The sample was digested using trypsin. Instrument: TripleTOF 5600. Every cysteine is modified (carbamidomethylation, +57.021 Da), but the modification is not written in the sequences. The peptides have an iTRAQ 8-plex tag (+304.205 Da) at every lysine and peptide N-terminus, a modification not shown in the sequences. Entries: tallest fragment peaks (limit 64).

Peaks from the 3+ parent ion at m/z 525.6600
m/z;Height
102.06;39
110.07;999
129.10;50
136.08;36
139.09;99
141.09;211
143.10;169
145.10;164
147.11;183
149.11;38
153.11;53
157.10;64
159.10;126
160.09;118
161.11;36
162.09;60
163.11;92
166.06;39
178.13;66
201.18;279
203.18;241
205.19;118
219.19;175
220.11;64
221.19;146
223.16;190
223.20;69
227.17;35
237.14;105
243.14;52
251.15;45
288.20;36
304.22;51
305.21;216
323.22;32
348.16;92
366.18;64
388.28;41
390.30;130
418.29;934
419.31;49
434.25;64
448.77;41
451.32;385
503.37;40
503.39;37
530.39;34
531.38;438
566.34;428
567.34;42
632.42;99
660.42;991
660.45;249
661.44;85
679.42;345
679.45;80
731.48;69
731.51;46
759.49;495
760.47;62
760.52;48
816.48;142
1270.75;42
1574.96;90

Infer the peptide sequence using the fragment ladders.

The precursor ion (m/z 525.6600, charge 3+) has a neutral mass of 1573.958 Da.

Series: y; read from: C-terminus; start: water plus a proton (19.018):
y1 451.32: +432.30 = K(+304.21)
y2 566.34: +115.02 = D
y3 679.42: +113.08 = L/I
y4 816.48: +137.06 = H
Mass difference, last y ion to MH+: 758.49 = a gap that this step does not resolve

b ladder, starting at 1.007 for a proton, read from the N-terminus:
b1 418.29: +417.28 = L/I with the terminal +304.21
b2 531.38: +113.09 = L/I
b3 660.42: +129.04 = E
b4 759.49: +99.07 = V

The peptide comes out as ILEVHIDK, calculated mass 1573.965 Da. The steps do not tell L from I, so the letters chosen there are not shown by the ladders.

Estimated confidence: almost certain
Ions assigned:
102.06 → E immonium
110.07 → H immonium
348.16 → int EVH-H2O
366.18 → int EVH
390.30 → a1
418.29 → b1
448.77 → b5++
451.32 → y1
503.39 → a2
531.38 → b2
566.34 → y2
632.42 → a3
660.42 → b3
679.42 → y3
759.49 → b4
816.48 → y4
1574.96 → p